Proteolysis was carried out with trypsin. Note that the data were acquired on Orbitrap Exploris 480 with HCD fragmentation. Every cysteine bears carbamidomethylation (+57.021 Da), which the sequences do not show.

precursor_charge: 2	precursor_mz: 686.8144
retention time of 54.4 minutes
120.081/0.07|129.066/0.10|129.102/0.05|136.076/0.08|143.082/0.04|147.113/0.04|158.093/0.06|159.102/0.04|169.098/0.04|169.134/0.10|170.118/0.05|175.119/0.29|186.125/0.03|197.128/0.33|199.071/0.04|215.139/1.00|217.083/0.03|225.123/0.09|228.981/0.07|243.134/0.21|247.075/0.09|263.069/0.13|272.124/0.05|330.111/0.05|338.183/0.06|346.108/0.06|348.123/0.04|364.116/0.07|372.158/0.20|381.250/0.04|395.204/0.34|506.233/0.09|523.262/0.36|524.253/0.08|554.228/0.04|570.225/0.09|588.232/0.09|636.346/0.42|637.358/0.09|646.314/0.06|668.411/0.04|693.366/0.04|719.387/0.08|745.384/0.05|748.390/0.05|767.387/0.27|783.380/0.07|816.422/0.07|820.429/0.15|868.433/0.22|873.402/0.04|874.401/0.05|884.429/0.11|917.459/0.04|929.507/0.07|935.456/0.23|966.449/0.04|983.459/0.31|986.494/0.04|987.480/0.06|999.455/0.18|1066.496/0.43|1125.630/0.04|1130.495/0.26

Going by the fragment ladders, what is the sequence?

The precursor is at m/z 686.8144, its charge is 2+, and its neutral mass is 1371.614 Da.

The y ions, taken from the C-terminus, build up from water plus a proton (19.018):
y1 175.119: +156.101 = R
y2 338.183: +163.064 = Y
y3 395.204: +57.021 = G
y4 523.262: +128.058 = Q
y5 636.346: +113.084 = L/I
y6 767.387: +131.041 = M
y7 868.433: +101.046 = T
y8 983.459: +115.026 = D
y9 1130.495: +147.036 = M(+15.99)
Remainder from the last y ion to MH+: 242.13 = a gap, perhaps E + L/I, or K + N

Partial sequence: {242.13}M(+15.99)DTMLQGYR. Read L as L or I.

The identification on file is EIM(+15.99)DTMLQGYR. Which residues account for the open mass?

Gap 242.13 -> EI (242.127)
Total: 1371.616 Da calculated, 1371.614 Da from the precursor.

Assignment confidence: 0.99
Annotation:
136.076	imm Y
158.093	y(1)-NH3
175.119	y(1)
199.071	internal-DT-H2O
215.139	a(2)
217.083	internal-DT
225.123	b(2)-H2O
243.134	b(2)
263.069	internal-M(+15.99)D
330.111	internal-DTM-H2O
338.183	y(2)
346.108	internal-M(+15.99)DT-H2O
348.123	internal-DTM
364.116	internal-M(+15.99)DT
372.158	b(3)-H2O
395.204	y(3)
506.233	y(4)-NH3
523.262	y(4)
588.232	b(5)-H2O
636.346	y(5)
767.387	y(6)
868.433	y(7)
983.459	y(8)
1066.496	y(9)-CH4SO
1130.495	y(9)